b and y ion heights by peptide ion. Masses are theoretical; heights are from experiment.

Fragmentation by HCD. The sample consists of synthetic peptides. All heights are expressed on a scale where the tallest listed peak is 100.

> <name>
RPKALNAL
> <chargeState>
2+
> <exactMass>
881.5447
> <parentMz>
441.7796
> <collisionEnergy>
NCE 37
132.102[100] y1
203.139[40] y2
254.161[54] b2
340.714[14] b6^2
376.232[14] b7^2
382.256[22] b3
453.293[51] b4
566.377[72] b5
680.420[84] b6
751.457[17] b7
$$$$

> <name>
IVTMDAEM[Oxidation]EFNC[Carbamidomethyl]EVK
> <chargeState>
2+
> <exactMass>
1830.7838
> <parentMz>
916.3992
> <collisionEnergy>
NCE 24
147.113[31] y1
213.160[74] b2
246.181[25] y2
314.207[63] b3
375.224[12] y3
445.248[6] b4
535.254[29] y4
560.275[22] b5
631.312[12] b6
636.765[5] y10^2
649.297[48] y5
694.279[20] y11^2
759.799[23] y12^2
760.355[9] b7
796.366[43] y6
810.323[100] y13^2
859.857[8] y14^2
907.390[64] b8
925.408[45] y7
1036.433[9] b9
1072.444[61] y8
1183.501[12] b10
1201.486[69] y9
1272.524[68] y10
1297.544[8] b11
1387.550[88] y11
1518.591[39] y12
1586.617[3] b13
1619.639[61] y13
1685.686[5] b14
$$$$

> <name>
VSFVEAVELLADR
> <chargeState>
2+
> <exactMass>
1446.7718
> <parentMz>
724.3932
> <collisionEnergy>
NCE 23
175.119[25] y1
290.146[19] y2
334.176[37] b3
361.183[38] y3
433.245[30] b4
474.267[29] y4
562.287[18] b5
587.351[18] y5
633.324[24] b6
716.394[69] y6
732.393[12] b7
815.462[45] y7
886.499[70] y8
1015.542[100] y9
1114.610[41] y10
$$$$

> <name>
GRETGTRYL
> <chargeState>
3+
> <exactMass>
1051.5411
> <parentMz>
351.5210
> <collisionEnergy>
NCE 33
132.102[31] y1
214.130[100] b2
295.165[14] y2
343.172[40] b3
379.699[42] b7^2
444.220[16] b4
451.266[65] y3
461.230[12] b8^2
501.242[12] b5
552.314[60] y4
602.289[7] b6
609.336[70] y5
$$$$

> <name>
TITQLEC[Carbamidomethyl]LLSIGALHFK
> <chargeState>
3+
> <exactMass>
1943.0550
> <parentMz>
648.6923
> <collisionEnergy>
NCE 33
147.113[5] y1
215.139[48] b2
294.181[16] y2
316.187[5] b3
393.237[5] y7^2
431.240[37] y3
436.753[4] y8^2
444.245[7] b4
493.295[2] y9^2
544.324[13] y4
557.329[7] b5
615.361[13] y5
629.852[6] y11^2
672.383[100] y6
686.372[7] b6
694.374[4] y12^2
750.916[11] y13^2
785.467[32] y7
814.945[3] y14^2
846.403[8] b7
865.469[15] y15^2
872.499[92] y8
959.487[6] b8
985.583[44] y9
1098.667[14] y10
1258.698[16] y11
1387.740[12] y12
1500.824[11] y13
$$$$

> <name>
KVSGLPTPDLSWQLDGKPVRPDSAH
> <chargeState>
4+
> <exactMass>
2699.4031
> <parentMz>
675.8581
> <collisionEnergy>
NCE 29
156.077[100] y1
314.146[3] y3
355.193[5] y10^3
439.728[7] y8^2
473.916[4] y13^3
485.308[25] b5
532.286[8] y10^2
535.943[9] y14^3
548.306[5] b11^2
564.953[5] y15^3
589.799[21] y11^2
646.341[28] y12^2
673.341[30] y18^3
683.409[18] b7
710.371[28] y13^2
739.375[9] y20^3
803.410[17] y14^2
846.926[19] y15^2
878.448[18] y8
895.488[24] b9
903.468[5] y16^2
1008.572[6] b10
1009.508[16] y18^2
1063.564[5] y10
1095.604[10] b11
$$$$

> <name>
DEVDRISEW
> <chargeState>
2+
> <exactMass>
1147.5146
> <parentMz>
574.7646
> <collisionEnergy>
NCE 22
205.097[100] y1
245.077[73] b2
334.140[14] y2
344.145[12] b3
364.682[1] b6^2
408.198[1] b7^2
421.172[13] y3
452.730[10] y7^2
459.172[2] b4
472.720[6] b8^2
517.251[1] y8^2
534.256[5] y4
615.273[11] b5
690.357[5] y5
728.357[27] b6
805.384[35] y6
815.389[28] b7
904.452[51] y7
944.432[93] b8
$$$$

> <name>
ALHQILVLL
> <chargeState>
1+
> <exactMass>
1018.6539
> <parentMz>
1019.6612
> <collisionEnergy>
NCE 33
322.187[55] b3
450.246[100] b4
563.330[77] b5
676.414[53] b6
775.482[28] b7
888.567[5] b8
$$$$

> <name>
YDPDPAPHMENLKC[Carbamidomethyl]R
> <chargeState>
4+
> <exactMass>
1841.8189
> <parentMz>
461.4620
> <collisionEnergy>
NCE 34
175.119[8] y1
279.098[16] b2
335.150[9] y2
363.176[5] y8^3
395.527[20] y9^3
419.206[2] y10^3
451.557[10] y11^3
463.245[10] y3
475.731[10] y7^2
544.260[51] y8^2
576.329[3] y4
592.787[100] y9^2
628.305[14] y10^2
676.832[34] y11^2
690.372[11] y5
734.345[1] y12^2
819.414[18] y6
950.455[37] y7
1087.514[8] y8
1184.566[7] y9
1255.603[1] y10
$$$$